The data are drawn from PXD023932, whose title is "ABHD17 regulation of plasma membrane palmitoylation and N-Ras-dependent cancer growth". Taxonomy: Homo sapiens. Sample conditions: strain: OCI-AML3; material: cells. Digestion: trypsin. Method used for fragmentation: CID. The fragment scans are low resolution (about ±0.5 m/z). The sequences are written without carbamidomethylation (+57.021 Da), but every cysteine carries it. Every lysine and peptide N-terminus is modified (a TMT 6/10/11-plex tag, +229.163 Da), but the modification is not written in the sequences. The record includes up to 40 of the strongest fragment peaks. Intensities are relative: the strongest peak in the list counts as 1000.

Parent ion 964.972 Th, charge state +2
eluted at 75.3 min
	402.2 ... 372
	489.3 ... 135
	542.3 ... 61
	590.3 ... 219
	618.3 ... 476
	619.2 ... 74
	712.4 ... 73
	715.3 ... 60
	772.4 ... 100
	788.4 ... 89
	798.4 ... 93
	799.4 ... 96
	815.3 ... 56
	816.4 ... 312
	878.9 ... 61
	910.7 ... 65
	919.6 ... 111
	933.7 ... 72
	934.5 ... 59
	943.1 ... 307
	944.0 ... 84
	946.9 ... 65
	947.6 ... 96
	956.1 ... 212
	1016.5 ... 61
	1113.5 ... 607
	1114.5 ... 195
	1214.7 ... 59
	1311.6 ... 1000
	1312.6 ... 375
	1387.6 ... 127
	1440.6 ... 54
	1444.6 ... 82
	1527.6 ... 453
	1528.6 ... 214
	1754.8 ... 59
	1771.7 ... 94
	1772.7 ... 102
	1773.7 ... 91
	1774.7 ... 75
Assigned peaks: y6 = 542.3; y8 +GL = 712.4; y9 +S = 799.4; y11 +GC = 1016.5; y12 +P = 1113.5; y13 +T = 1214.7; y14 +P = 1311.6; y15 +E = 1440.6; y16 +S = 1527.6; b2 +GD = 402.2; b3 +S = 489.3; b4 +E = 618.3; b5 +P = 715.3; b6 +T = 816.4; b12 = 1387.6; b13 +G = 1444.6; b17 = 1754.8; b6-H2O = 798.4; a4 = 590.3; a6 = 788.4; precursor-H2O²⁺ = 956.1; b4+i = 619.2; y12+i = 1114.5; y14+i = 1312.6; y16+i = 1528.6
Matches:
* GDSEPTPGCSGLGPGGVR | 0.99
PTMs: only the fixed ones
Chemical formula: C76[13C]4H130N23[15N]O29S
Theoretical neutral mass: 1927.9261 Da
Intensity explained: 79%
Bonds covered: 11 of 17
Protein's organism: Homo sapiens
Precursor neutral mass: 1927.929 Da
Order taken from the database: G1-D2, G8-C9, G11-L12, P14-V17